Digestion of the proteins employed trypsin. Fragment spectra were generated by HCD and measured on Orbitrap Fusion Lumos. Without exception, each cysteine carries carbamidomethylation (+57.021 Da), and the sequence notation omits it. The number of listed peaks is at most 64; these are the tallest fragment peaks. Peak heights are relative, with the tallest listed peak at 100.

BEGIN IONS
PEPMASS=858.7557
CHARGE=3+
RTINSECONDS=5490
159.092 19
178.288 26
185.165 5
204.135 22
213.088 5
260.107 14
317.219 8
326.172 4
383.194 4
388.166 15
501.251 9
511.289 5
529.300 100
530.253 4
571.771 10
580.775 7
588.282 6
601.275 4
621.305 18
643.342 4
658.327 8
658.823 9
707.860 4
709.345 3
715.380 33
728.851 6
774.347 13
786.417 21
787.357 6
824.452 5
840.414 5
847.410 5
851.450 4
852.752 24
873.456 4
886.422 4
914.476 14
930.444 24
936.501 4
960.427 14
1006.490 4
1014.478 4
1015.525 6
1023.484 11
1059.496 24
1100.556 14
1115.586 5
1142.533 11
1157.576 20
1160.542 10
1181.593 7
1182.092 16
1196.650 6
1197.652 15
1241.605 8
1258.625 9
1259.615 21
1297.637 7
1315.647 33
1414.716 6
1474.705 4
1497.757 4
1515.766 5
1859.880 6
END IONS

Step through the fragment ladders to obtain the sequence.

The neutral mass of the precursor (m/z 858.7557, 3+) is 2573.245 Da.

For the y series, read from the C-terminus and start from water plus a proton (19.018):
y2 204.135: +185.117 = possibly G + K
y3 317.219: +113.084 = L/I
y5 529.300: +212.081 = possibly D + P
y6 715.380: +186.080 = W
y7 786.417: +71.037 = A
y8 914.476: +128.059 = Q
y9 1100.556: +186.080 = W
y10 1157.576: +57.020 = G
y11 1258.625: +101.049 = T
y12 1315.647: +57.022 = G
y13 1414.716: +99.069 = V
y14 1515.766: +101.050 = T
Last y ion to whole peptide (MH+): 1058.49 = a gap, left open

Here is the b series, read from the N-terminus and starting from a proton (1.007):
b2 260.107: +259.100 = possibly C(+57.02) + V, or M + Q
b3 388.166: +128.059 = Q
b4 501.251: +113.085 = L/I
b5 588.282: +87.031 = S
b 774.347: +186.065 = possibly W, or A + D, or E + G
b 960.427: +186.080 = W
b 1059.496: +99.069 = V
b 1160.542: +101.046 = T
b 1259.615: +99.073 = V
b 1474.705: +215.090 = possibly N + T, or Q + S
b 1859.880: +385.175 = a gap, left open

Combined: [259.100 Da]QLS[186.065 Da]WVTVGTGWQAW[212.081 Da]L[185.117 Da]. These steps give only the mass of each gap. Mass does not tell L from I, so L stands for either.

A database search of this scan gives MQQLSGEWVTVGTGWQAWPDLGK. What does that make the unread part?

259.100 = MQ (calculated 259.099)
186.065 = GE (calculated 186.064)
212.081 = PD (calculated 212.080)
185.117 = GK (calculated 185.116)
Its calculated mass is 2573.237 Da, and the precursor gives 2573.245.

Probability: 0.99
Matched peaks: 159.09 -> imm(W) | 204.14 -> y(2) | 213.09 -> int. PD | 260.11 -> b(2) | 317.22 -> y(3) | 326.17 -> int. PDL | 383.19 -> int. PDLG | 388.17 -> b(3) | 501.25 -> b(4) | 511.29 -> y(5)-18 | 529.30 -> y(5) | 588.28 -> b(5) | 621.31 -> y(11)-17^2 | 658.33 -> y(12)^2 | 658.82 -> y(12)^2 M+1 | 707.86 -> y(13)^2 | 715.38 -> y(6) | 774.35 -> b(7) | 786.42 -> y(7) | 852.75 -> p-18^3 | 914.48 -> y(8) | 960.43 -> b(8) | 1059.50 -> b(9) | 1100.56 -> y(9) | 1142.53 -> b(10)-18 | 1157.58 -> y(10) | 1160.54 -> b(10) | 1241.61 -> b(11)-18 | 1258.63 -> y(11) | 1259.62 -> b(11) | 1297.64 -> y(12)-18 | 1315.65 -> y(12) | 1414.72 -> y(13) | 1474.71 -> b(14) | 1497.76 -> y(14)-18 | 1515.77 -> y(14) | 1859.88 -> b(17)